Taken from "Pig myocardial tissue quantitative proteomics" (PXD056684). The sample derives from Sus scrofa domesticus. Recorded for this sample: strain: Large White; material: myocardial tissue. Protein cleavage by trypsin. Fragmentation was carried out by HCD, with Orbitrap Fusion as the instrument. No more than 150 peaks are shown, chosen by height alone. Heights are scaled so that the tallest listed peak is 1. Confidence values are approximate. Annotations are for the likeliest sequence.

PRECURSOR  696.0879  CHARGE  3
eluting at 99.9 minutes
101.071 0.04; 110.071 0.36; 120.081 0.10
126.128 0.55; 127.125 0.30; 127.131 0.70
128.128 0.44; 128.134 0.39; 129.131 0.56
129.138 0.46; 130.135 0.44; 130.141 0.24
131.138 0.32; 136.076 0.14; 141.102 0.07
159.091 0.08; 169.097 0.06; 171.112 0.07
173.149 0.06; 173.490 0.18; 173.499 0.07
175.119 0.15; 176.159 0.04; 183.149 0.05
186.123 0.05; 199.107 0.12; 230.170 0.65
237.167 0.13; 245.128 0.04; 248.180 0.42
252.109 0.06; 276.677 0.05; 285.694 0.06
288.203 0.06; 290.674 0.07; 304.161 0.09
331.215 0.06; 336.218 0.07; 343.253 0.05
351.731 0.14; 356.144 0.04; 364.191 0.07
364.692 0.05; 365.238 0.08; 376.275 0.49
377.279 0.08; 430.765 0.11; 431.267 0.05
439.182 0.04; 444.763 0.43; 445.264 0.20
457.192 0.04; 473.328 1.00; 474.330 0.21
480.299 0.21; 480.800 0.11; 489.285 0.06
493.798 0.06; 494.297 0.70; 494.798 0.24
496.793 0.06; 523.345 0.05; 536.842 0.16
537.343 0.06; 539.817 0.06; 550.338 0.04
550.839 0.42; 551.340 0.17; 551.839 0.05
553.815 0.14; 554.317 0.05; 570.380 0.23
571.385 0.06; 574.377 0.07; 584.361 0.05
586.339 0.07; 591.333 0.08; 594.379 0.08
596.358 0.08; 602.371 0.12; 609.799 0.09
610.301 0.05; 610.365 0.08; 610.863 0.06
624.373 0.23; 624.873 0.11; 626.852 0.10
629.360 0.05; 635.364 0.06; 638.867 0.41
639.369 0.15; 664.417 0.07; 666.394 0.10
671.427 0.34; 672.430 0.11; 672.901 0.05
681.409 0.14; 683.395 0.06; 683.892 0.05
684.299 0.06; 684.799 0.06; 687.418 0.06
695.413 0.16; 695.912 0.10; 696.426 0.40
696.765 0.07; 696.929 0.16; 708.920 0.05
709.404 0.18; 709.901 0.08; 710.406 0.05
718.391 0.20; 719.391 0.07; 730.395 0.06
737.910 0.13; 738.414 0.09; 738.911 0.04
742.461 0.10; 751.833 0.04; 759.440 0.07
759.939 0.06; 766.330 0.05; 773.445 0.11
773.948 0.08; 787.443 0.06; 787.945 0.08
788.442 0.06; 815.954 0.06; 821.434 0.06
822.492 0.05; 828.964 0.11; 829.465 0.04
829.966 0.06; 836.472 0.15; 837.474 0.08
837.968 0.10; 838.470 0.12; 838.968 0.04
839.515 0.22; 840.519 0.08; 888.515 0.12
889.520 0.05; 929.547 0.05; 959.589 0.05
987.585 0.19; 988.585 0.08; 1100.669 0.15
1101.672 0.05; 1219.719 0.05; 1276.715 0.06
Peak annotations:
376.275 y1
473.328 y2
237.167 y2++
574.377 y3
671.427 y4
336.218 y4++
742.461 y5
839.515 y6
493.798 y7++
550.338 y8++
351.731 b2++
888.515 b4
444.763 b4++
987.585 b5
494.297 b5++
1100.669 b6
550.839 b6++
624.373 b7++
672.901 b8++
822.492 y6-NH3
959.589 a5
120.081 imm. F
230.170 intact tag
126.128 reporter ion
127.125 reporter ion
127.131 reporter ion
128.128 reporter ion
128.134 reporter ion
129.131 reporter ion
129.138 reporter ion
130.135 reporter ion
130.141 reporter ion
131.138 reporter ion
377.279 y1 isotope
445.264 b4++ isotope
474.330 y2 isotope
494.798 b5++ isotope
551.340 b6++ isotope
551.839 b6++ 2nd isotope
624.873 b7++ isotope
672.430 y4 isotope
840.519 y6 isotope
889.520 b4 isotope
988.585 b5 isotope
1101.672 b6 isotope
Suggested sequence: [+229.1629]-K[+229.1629]DGEVIFPAPTPK[+229.1629]
Conf.: 99%
Close rivals: none found
Elemental formula: C89[13C]12H163N18[15N]3O25
Precursor error: -1.1 ppm
Bond coverage: 10 of 12
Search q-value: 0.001
Neutral mass: 2085.242 Da
Specificity: one end was not made by the enzyme
Order taken from the database: K1-D2, G3-E4